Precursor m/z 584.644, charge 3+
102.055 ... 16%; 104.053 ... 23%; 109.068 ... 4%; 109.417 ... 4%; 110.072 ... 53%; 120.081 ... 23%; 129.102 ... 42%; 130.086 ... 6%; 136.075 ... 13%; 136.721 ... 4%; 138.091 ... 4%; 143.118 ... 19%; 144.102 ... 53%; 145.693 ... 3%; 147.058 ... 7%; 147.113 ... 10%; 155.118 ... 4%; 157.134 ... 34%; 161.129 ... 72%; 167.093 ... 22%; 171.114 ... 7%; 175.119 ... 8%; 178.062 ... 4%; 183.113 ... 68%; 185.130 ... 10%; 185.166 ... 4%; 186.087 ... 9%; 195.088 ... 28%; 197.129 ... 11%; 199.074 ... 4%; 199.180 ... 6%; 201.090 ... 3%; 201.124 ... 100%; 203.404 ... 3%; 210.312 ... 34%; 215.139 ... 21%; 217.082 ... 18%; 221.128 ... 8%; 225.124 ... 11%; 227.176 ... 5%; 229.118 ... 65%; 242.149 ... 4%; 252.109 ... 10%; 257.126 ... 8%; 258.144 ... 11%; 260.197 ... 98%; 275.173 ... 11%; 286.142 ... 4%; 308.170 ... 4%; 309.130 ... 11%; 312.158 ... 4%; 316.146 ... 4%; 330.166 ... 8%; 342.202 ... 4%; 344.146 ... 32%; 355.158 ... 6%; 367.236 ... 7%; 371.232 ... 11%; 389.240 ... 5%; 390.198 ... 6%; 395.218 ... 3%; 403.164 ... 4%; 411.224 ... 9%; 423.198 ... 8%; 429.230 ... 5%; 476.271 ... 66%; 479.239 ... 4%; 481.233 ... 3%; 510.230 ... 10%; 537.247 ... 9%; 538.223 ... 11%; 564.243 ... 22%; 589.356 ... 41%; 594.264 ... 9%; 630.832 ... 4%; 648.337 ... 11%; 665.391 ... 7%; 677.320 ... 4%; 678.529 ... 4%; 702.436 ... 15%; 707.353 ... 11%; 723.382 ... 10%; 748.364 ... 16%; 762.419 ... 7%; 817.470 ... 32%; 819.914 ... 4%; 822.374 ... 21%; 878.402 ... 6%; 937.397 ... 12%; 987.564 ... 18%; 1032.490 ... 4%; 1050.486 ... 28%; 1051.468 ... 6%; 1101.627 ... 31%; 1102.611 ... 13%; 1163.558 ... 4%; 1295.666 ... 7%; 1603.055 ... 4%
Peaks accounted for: y(1) +K(+14.02) 161.129, y(2) +V 260.197, y(3) +E 389.240, y(4) +S 476.271, y(5) +I 589.356, y(6) +L 702.436, y(7) +D 817.470, y(9) +GL 987.564, y(15)^2 819.914, b(2) +LD 229.118, b(3) +D 344.146, b(8) 822.374, b(10) +LD 1050.486, y(1)-H2O 143.118, y(1)-NH3 144.102, y(3)-H2O 371.232, a(2) 201.124, a(3) 316.146, internal GH-CO 167.093, internal IG 171.114, internal GH 195.088, internal SE-H2O 199.074, internal LI-CO 199.180, internal SE 217.082, internal LI 227.176, internal HN 252.109, internal DIG 286.142, internal IGH 308.170, internal GHN 309.130, internal ISE-H2O 312.158, internal ISE 330.166, internal LDL 342.202, internal DIGH 423.198, E immonium 102.055, H immonium 110.072
Peptide: LDDIGHNGLDLISEVK(+14.02), probability 30%; or LDDIGHNGLDLISE(+14.02)VK, probability 25%

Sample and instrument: Origin (species): Bacillus subtilis subsp. subtilis str. 168. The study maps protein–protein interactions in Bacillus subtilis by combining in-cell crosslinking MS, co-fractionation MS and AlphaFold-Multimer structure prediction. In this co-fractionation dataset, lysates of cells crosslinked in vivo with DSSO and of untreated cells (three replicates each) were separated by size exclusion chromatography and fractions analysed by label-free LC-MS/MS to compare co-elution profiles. Sample conditions: strain: 168. Protease for the digest: trypsin. The instrument was Q Exactive.